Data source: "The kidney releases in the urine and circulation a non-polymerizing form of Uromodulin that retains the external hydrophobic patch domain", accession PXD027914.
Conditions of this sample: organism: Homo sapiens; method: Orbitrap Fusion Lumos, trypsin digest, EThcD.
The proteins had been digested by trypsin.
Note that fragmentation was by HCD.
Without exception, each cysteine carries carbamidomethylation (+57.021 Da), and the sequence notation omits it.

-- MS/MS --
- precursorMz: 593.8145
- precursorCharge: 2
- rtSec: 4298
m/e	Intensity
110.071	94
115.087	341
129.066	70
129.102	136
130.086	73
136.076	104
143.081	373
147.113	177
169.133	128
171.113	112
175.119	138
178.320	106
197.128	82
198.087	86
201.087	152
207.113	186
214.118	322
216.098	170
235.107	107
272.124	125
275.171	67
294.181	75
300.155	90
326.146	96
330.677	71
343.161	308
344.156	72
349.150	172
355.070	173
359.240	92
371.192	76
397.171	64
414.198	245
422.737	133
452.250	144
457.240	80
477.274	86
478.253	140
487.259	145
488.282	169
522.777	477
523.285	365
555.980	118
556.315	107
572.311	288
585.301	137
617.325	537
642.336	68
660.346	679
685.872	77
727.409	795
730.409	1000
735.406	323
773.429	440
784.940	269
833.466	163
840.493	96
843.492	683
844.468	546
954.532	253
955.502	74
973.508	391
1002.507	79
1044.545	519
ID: (+43.01)-VAEAIHAGTFK, probability 90%
Mods: carbamylation on the N-terminus
Molecular formula: C53H83N15O16
Theoretical neutral mass: 1185.6142 Da
Share of listed intensity explained: 48%
Backbone bonds with an ion: 9 of 10
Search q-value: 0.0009
Explained peaks:
- 110.071: immonium H
- 115.087: a1
- 129.066: AG internal
- 129.102: y1-H2O
- 130.086: y1-NH3
- 143.081: b1
- 147.113: y1
- 201.087: AE internal
- 214.118: b2
- 272.124: AEA internal
- 294.181: y2
- 330.677: y6^2
- 343.161: b3
- 414.198: b4
- 422.737: y8^2
- 452.250: y4
- 478.253: y9-H2O^2
- 487.259: y9^2
- 522.777: y10^2
- 523.285: y5
- 585.301: parent-NH3^2
- 642.336: y6-H2O
- 660.346: y6
- 773.429: y7
- 844.468: y8
- 955.502: y9-H2O
- 973.508: y9
- 1044.545: y10